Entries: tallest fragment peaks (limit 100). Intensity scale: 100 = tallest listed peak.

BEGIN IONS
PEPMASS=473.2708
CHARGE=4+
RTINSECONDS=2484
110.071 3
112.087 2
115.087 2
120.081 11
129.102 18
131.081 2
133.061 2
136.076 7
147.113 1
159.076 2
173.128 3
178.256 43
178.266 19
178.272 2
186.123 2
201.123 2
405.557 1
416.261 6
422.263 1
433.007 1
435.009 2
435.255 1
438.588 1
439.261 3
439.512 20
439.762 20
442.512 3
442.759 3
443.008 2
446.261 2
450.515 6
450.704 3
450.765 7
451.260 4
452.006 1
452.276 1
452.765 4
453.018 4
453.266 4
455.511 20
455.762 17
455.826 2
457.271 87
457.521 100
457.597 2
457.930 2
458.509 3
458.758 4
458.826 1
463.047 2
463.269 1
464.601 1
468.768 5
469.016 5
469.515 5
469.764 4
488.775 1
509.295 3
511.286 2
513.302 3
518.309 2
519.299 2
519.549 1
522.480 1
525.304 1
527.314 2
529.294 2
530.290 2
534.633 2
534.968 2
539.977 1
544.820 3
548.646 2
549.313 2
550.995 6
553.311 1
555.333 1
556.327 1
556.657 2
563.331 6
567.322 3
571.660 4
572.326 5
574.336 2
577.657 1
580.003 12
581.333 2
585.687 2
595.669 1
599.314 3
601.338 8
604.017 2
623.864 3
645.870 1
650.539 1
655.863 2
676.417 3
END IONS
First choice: ASLRM(ox)ARANARLFGIRA (very likely)
Modified residues: oxidation on M5
Chemical formula: C80H140N30O21S
Precursor error: +0.6 ppm
Intensity explained: 48%
Backbone bonds with an ion: 10 of 16
Stretches of unproven order: L3-M5, A6-R7, A10-R11, I15-A17
Matched peaks:
457.52	p-CH4SO^4 13C
457.27	p-CH4SO^4
455.51	y16^4
455.76	y16^4 13C
120.08	immonium F
416.26	y4
563.33	y5
469.02	p-NH3^4
468.77	p-H2O^4
599.31	b11-NH3^2
676.42	y6
544.82	y10^2
509.30	y9^2
439.26	y12^3
655.86	b12-NH3^2
131.08	a2
511.29	b14^3
159.08	b2
112.09	immonium R-NH3
452.28	y8^2
405.56	b11^3

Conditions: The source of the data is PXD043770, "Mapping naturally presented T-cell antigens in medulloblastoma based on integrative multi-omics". The biological source of the sample is Homo sapiens. Experimental condition: material: brain tumor tissue; clinical group: medulloblastoma; extract: HLA class II immunoprecipitation (Tü39 and L243). Was there a digestion step? No, the peptides were measured without protease treatment. Instrument: Orbitrap Fusion Lumos, HCD.